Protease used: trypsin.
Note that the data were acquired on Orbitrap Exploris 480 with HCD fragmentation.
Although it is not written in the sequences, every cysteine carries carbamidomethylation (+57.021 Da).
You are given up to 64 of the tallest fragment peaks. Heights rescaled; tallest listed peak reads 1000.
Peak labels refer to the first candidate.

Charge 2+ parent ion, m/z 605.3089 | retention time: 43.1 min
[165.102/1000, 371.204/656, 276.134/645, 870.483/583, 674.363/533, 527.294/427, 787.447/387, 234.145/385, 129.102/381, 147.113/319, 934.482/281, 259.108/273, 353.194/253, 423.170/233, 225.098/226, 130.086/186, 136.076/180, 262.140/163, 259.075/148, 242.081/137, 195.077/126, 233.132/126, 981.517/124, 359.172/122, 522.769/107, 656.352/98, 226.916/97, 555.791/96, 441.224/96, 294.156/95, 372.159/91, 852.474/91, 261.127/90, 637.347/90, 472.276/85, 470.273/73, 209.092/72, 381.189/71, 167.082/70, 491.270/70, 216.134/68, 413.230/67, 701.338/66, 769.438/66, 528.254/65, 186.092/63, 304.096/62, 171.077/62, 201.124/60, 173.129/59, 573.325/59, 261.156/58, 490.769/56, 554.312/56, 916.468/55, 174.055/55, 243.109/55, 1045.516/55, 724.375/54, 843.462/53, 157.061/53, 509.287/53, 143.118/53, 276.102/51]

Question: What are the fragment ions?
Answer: {"y1": 147.11, "y2": 234.15, "y3": 371.20, "y4": 470.27, "y5": 527.29, "y6": 674.36, "y7": 787.45, "y8": 934.48, "b2": 276.13, "b3": 423.17, "y1-H2O": 129.10, "y1-NH3": 130.09, "y2-H2O": 216.13, "y3-H2O": 353.19, "y5-H2O": 509.29, "y6-H2O": 656.35, "y7-H2O": 769.44, "y8-CH4SO": 870.48, "y8-H2O": 916.47, "y9-NH3": 1045.52, "y9-H2O^2": 522.77, "b2-NH3": 259.11, "b3-CH4SO": 359.17, "int(HS)": 225.10, "int(M[Oxidation]L-CO)": 233.13, "int(M[Oxidation]L)": 261.13, "int(QM[Oxidation])": 276.10, "int(GVH)": 294.16, "int(GVHS)": 381.19, "int(FGVH)": 441.22}

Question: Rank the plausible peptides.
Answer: FQM[Oxidation]LFGVHSK
Probability: 0.99